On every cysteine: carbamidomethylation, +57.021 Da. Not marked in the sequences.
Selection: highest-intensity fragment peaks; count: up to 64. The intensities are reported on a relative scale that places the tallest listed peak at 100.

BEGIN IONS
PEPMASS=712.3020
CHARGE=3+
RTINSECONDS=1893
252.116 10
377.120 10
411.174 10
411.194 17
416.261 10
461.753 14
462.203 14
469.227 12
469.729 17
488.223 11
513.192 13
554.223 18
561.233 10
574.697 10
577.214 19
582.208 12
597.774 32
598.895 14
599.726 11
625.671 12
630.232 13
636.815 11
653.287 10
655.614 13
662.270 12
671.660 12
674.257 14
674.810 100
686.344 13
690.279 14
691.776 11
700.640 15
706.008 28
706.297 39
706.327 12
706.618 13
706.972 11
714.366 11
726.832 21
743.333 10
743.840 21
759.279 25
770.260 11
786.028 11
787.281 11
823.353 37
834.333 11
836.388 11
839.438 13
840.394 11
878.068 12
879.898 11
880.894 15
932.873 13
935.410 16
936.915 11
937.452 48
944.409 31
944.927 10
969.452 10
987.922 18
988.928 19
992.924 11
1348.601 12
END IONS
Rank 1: CSELCHPGPCPTCTAM(+15.99)IK
Confidence: 99%
Monoisotopic mass: 2133.8774 Da
Explained intensity: 40%
Stretches of unproven order: P7-G8, P9-C10, T12-K18
Fragment assignments: 840.394 y7 | 937.452 y8 | 469.227 y8 2+ | 597.774 y10 2+ | 1348.601 y12 | 674.810 y12 2+ | 743.333 y13 2+ | 823.353 y14 2+ | 879.898 y15 2+ | 944.409 y16 2+ | 987.922 y17 2+ | 377.120 b3 | 787.281 b6 | 599.726 b10 2+ | 935.410 y16-H2O 2+ | 706.297 p-H2O 3+ | 706.618 p-NH3 3+

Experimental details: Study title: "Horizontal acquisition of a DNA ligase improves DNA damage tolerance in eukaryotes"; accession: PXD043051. organism=Adineta vaga. Recorded for this sample: material: whole animal soluble protein extract. The proteins underwent trypsin digestion. The spectra were recorded on timsTOF Pro.